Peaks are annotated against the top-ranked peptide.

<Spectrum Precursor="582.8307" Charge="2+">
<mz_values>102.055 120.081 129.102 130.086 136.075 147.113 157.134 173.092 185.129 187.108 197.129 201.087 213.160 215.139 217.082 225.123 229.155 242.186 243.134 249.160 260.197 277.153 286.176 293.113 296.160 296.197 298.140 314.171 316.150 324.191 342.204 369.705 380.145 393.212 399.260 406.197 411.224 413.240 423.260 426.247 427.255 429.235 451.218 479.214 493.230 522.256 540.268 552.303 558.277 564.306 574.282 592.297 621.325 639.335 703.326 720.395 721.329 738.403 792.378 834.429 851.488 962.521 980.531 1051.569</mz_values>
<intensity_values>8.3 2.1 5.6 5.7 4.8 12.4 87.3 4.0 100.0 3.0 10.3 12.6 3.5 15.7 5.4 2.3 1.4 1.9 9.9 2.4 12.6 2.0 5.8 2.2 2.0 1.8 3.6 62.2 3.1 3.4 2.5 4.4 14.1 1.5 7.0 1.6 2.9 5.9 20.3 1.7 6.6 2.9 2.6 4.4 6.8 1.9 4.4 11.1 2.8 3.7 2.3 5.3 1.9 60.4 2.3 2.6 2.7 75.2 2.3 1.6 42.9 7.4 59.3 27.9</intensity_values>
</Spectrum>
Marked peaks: 147.113 y1 +K | 260.197 y2 +L | 423.260 y3 +Y | 552.303 y4 +E | 639.335 y5 +S | 738.403 y6 +V | 369.705 y6^2 | 851.488 y7 +I | 426.247 y7^2 | 980.531 y8 +E | 1051.569 y9 +A | 185.129 b2 +LA | 314.171 b3 +E | 427.255 b4 +I | 129.102 y1-H2O | 130.086 y1-NH3 | 242.186 y2-H2O | 621.325 y5-H2O | 720.395 y6-H2O | 962.521 y8-H2O | 296.160 b3-H2O | 157.134 a2 | 286.176 a3 | 399.260 a4 | 173.092 internal-AE-CO | 187.108 internal-VS | 201.087 internal-AE | 213.160 internal-IV | 215.139 internal-EI-CO | 217.082 internal-SE | 225.123 internal-EI-H2O | 243.134 internal-EI | 249.160 internal-YL-CO | 277.153 internal-YL | 293.113 internal-EY | 298.140 internal-VSE-H2O | 316.150 internal-VSE | 324.191 internal-EIV-H2O | 342.204 internal-EIV | 380.145 internal-SEY | 406.197 internal-EYL | 413.240 internal-AEIV | 429.235 internal-EIVS | 479.214 internal-VSEY | 493.230 internal-SEYL | 102.055 imm(E) | 136.075 imm(Y)
Best hit: LAEIVSEYLK, 0.99
Monoisotopic mass: 1163.6438 Da
Precursor mass error: +2.6 ppm
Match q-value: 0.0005
From protein: Single-stranded DNA-binding protein (ssb, A0AAW9D6X2)
Position in protein: 62-71
Measured neutral mass: 1163.647 Da
Residues the ladder does not order: none

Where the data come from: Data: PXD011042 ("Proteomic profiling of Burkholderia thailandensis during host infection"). Species in the dataset: Homo sapiens and Burkholderia thailandensis. The digesting enzyme was trypsin. Mass spectrometer used: Q Exactive.